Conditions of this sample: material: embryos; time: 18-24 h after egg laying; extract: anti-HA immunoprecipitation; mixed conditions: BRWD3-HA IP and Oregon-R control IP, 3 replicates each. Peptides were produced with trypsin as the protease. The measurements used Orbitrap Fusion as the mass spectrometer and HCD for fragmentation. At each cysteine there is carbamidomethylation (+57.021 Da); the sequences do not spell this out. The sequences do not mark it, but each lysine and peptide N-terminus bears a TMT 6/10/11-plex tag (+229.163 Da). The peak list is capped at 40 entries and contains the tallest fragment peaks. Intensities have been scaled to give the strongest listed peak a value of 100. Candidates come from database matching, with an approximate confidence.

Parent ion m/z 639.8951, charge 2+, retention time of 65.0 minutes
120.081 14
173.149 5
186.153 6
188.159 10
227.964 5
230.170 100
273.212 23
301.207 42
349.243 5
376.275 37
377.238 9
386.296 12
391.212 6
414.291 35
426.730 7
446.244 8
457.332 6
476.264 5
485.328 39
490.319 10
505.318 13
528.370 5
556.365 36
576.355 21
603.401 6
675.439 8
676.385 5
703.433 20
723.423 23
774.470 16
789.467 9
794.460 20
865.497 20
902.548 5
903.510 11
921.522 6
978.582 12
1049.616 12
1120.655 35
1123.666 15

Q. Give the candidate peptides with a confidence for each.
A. ALAAFAEK
Probability correct: 99%

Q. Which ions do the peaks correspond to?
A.
230.170 → cleaved tag
301.207 → b1
485.328 → b3
376.275 → y1
556.365 → b4
414.291 → b2
723.423 → y4
273.212 → a1
576.355 → y3
794.460 → y5
865.497 → y6
703.433 → b5
774.470 → b6
120.081 → immonium F
505.318 → y2
386.296 → a2
978.582 → y7
903.510 → b7
675.439 → a5
457.332 → a3
528.370 → a4

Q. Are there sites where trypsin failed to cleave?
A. It has none.

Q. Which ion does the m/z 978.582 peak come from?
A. At m/z 978.582: y7, corresponding to the last 7 residues (LAAFAEK), charge 1+.

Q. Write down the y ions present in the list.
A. y1, y2, y3, y4, y5, y6 and y7.